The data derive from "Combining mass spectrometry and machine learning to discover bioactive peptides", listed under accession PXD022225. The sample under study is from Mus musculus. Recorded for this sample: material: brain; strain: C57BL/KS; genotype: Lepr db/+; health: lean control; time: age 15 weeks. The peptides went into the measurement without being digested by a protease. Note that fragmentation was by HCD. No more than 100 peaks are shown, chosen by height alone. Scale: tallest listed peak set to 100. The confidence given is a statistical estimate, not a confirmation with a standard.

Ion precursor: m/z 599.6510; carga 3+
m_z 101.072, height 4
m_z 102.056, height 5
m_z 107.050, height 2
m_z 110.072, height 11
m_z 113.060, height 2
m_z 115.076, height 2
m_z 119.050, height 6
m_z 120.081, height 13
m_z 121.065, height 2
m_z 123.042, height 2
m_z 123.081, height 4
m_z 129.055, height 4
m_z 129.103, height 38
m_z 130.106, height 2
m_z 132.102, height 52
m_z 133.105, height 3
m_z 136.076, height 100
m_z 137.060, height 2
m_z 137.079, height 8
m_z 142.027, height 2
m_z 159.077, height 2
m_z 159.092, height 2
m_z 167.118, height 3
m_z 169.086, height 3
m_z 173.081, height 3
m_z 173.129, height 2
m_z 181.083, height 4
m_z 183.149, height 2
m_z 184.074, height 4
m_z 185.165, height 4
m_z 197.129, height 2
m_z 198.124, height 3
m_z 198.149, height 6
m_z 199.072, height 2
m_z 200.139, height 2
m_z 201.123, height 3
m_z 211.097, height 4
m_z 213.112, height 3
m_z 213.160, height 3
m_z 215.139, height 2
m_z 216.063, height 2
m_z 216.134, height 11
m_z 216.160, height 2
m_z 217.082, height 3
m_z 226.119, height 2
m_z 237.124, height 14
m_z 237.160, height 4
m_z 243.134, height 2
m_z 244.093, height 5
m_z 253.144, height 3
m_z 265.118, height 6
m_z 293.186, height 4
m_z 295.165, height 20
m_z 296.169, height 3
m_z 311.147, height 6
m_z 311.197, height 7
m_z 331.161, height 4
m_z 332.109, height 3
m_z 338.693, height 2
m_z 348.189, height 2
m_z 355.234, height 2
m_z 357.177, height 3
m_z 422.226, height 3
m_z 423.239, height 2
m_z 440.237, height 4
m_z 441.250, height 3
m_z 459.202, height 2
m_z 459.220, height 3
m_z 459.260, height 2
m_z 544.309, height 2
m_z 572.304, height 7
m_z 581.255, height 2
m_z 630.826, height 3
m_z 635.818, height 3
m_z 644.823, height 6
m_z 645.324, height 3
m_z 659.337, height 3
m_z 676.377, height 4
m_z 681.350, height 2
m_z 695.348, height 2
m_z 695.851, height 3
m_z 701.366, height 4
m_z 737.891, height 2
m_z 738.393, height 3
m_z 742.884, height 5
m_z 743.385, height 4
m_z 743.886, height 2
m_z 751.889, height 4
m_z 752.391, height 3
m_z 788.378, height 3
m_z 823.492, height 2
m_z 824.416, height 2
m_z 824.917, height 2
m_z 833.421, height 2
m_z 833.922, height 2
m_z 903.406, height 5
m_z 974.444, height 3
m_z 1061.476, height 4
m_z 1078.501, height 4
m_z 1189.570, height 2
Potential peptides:
* SKDQLSEDASKVITYL, probability 99%
Modifications: none; Elemental formula: C78H129N19O29; Calculated monoisotopic mass: 1795.9204 Da; Precursor error: +6.0 ppm; Share of listed intensity explained: 62%; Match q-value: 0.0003; Taxon: Mus musculus; Neutral mass: 1795.931 Da
Explained peaks:
101.072: immonium Q
102.056: immonium E
132.102: y1
133.105: y1 iso1
136.076: immonium Y
137.079: immonium Y iso1
159.077: int. AS
173.129: int. LS-CO
185.165: int. VI-CO
197.129: int. IT-H2O
198.124: b2-H2O
199.072: int. SE-H2O
201.123: int. LS
213.160: int. VI
215.139: int. IT
216.134: b2
217.082: int. SE
237.124: int. TY-CO
244.093: int. DQ
265.118: int. TY
295.165: y2
296.169: y2 iso1
331.161: b3
332.109: int. SED
357.177: int. DQL
459.220: b4
544.309: a5
572.304: b5
635.818: b12-H2O++
644.823: b12++
645.324: b12++ iso1
659.337: b6
701.366: b13++
742.884: b14-H2O++
743.385: b14-H2O++ iso1
743.886: b14-H2O++ iso2
751.889: b14++
752.391: b14++ iso1
788.378: b7
823.492: y7
824.416: b15-H2O++
824.917: b15-H2O++ iso1
833.421: b15++
833.922: b15++ iso1
903.406: b8
974.444: b9
1061.476: b10
1189.570: b11